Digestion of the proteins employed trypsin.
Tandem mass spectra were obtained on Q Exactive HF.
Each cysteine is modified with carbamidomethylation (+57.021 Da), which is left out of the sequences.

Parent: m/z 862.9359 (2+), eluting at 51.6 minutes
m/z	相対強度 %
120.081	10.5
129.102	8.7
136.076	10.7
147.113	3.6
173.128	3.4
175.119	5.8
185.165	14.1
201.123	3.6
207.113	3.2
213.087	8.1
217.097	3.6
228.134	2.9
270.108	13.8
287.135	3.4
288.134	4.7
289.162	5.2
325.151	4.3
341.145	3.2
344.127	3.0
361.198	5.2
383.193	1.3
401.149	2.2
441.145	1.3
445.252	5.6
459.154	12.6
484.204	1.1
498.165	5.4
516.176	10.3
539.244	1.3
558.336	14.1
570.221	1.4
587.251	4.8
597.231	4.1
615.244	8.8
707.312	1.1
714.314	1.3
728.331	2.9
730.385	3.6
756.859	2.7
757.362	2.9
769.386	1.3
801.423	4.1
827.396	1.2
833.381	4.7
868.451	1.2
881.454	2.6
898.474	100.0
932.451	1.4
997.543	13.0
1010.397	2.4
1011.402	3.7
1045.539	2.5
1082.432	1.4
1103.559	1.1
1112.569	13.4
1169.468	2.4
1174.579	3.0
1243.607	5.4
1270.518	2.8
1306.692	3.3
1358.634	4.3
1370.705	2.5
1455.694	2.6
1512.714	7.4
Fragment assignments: 898.474 [y_10+], 558.336 [y_6+], 185.165 [a_2+], 270.108 [int GPD], 1112.569 [y_12+], 997.543 [y_11+], 459.154 [int PDMD], 213.087 [int PD], 1512.714 [y_16+], 175.119 [y_1+], 445.252 [y_5+], 1243.607 [y_13+], 289.162 [y_3+], 1358.634 [y_14+], 801.423 [y_9+], 730.385 [y_8+], 341.145 [int PAGD], 344.127 [int PDM], 728.331 [b_7+], 757.362 [y_16++ M+1], 756.859 [y_16++], 1455.694 [y_15+], 881.454 [y_10-NH3+], 401.149 [int GPDM], 383.193 [int IGPD], 827.396 [b_8+]
Top candidate: VIGPDMDVPAGDIGVGGR
Certainty: 0.99
Modified residues: none; Formula: C73H121N21O25S; Calculated mass: 1723.8563 Da; Bonds covered: 13 of 17; Precursor neutral mass: 1723.857 Da